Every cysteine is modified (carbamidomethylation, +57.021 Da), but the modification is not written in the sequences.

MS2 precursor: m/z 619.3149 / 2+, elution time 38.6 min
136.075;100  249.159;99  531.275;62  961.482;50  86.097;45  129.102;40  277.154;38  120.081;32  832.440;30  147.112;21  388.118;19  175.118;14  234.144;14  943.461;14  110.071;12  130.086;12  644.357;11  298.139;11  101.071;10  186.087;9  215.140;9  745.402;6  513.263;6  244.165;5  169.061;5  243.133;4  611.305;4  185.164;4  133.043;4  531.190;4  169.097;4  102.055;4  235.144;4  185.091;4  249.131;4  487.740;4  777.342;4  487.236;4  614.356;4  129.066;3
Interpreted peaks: 86.097 [L/I immonium], 102.055 [E immonium], 129.102 [y1-H2O+], 130.086 [y1-NH3+], 136.075 [Y immonium], 147.112 [y1+], 169.097 [internal-PA], 215.140 [internal-TL], 234.144 [y2+], 243.133 [internal-LE], 249.159 [a2+], 277.154 [b2+], 298.139 [internal-PAE], 513.263 [y5-H2O+], 531.275 [y5+], 644.357 [y6+], 745.402 [y7+], 832.440 [y8+], 961.482 [y9+]
Best hit: YLESTLPAESK - 0.90
Elemental formula: C55H88N12O20 | Calculated mass: 1236.6238 Da | Error: -6.9 ppm | Share of listed intensity explained: 77% | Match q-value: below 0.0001 | From protein: MADF domain-containing protein (100123663, A0A7M7GGQ4) | Residues: 220-230 | Species: Nasonia vitripennis | Precursor neutral mass: 1236.615 Da | Order not fixed by the main ion series: Y1-L2, P7-E9

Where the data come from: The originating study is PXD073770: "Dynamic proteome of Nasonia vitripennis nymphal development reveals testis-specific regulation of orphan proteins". The biological material was derived from Nasonia vitripennis. The protease used was trypsin. What were the spectra measured on? Q Exactive HF.